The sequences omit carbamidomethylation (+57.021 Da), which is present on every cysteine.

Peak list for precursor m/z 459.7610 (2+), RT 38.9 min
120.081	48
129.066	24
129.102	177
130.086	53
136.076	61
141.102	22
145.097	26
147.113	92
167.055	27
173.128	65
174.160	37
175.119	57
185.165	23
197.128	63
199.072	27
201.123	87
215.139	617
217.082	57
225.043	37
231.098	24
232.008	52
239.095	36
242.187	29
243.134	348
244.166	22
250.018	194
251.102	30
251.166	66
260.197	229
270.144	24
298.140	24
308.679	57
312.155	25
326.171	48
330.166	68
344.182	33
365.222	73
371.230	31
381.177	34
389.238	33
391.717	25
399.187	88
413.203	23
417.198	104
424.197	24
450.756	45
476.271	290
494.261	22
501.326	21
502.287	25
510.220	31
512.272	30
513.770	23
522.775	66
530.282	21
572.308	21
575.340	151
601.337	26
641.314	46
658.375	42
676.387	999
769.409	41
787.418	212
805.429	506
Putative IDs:
1) IETVSELK, probability 99%
Mods: none
Monoisotopic mass: 917.5070 Da
Mass error: +0.5 ppm
Cleavages seen: 7 of 7
Source protein: ATP synthase subunit 4 (ATP4, Q59ZE0)
Taxon: Candida albicans
Precursor neutral mass: 917.507 Da
Stretches of unproven order: none
What each peak is: y(1)-H2O at 129.10, y(1)-NH3 at 130.09, y(1) at 147.11, int(TV-CO) at 173.13, int(SE-H2O) at 199.07, int(TV) at 201.12, a(2) at 215.14, int(SE) at 217.08, int(ET) at 231.10, y(2)-H2O at 242.19, b(2) at 243.13, y(2) at 260.20, int(ETV-H2O) at 312.16, b(3)-H2O at 326.17, int(ETV) at 330.17, b(3) at 344.18, y(3)-H2O at 371.23, y(3) at 389.24, int(ETVS) at 417.20, precursor-H2O²⁺ at 450.76, y(4) at 476.27, a(5) at 502.29, b(5)-H2O at 512.27, b(5) at 530.28, y(5) at 575.34, b(6)-H2O at 641.31, y(6)-H2O at 658.38, y(6) at 676.39, y(7)-H2O at 787.42, y(7) at 805.43

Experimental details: Species of origin: Candida albicans. Proteomic identification of proteins carried by extracellular vesicles isolated from 48-h biofilms of Candida albicans, used to study the vesicles' roles in caspofungin tolerance, biofilm detachment and proteolytic activity. The deposited run covers vesicles from strain SC5314. Protein digestion was performed with trypsin. Spectrometer: Q Exactive HF.